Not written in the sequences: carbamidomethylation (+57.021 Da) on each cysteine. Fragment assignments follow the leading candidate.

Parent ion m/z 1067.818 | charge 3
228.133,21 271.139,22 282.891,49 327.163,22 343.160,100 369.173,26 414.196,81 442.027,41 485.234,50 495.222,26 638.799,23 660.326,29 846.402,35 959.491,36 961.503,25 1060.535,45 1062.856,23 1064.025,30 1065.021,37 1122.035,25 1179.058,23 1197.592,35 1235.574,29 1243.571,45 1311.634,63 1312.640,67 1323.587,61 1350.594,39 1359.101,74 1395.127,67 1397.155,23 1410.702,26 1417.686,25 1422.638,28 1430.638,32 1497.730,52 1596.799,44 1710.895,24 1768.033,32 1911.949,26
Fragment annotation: internal VQ at 228.133 | internal QAA at 271.139 | b3 at 343.160 | b4 at 414.196 | b5 at 485.234 | y5 at 660.326 | y6 at 846.402 | y7 at 959.491 | y8 at 1060.535 | y18(2+) at 1064.025 | y20(2+) at 1179.058 | y9 at 1197.592 | y21(2+) at 1243.571 | y10 at 1311.634 | y10+i at 1312.640 | y22(2+) at 1323.587 | y23-17(2+) at 1350.594 | y23(2+) at 1359.101 | y11 at 1410.702 | y12 at 1497.730 | y13 at 1596.799 | y16 at 1911.949
Candidate peptides:
1. DVQAAACEDDSQSDIVSVNHTLWEENIR (99%)
PTMs: only the fixed ones
Chemical formula: C132H205N39O52S
Calculated monoisotopic mass: 3200.4316 Da
Matched intensity: 64%
Bond coverage: 17 of 27
Protein: E3 ubiquitin protein ligase (RNF40, A0A671W5H6)
Protein's organism: Sparus aurata
Neutral mass: 3200.432 Da
Order not fixed by the main ion series: D1-Q3, S11-Q12, S13-I15, E24-R28

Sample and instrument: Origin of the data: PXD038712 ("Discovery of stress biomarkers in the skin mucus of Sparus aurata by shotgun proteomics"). Sample origin: Sparus aurata. Sample details: material: skin mucus; treatment: repeated net-handling. Proteins were cut into peptides with trypsin. These spectra were measured on Q Exactive.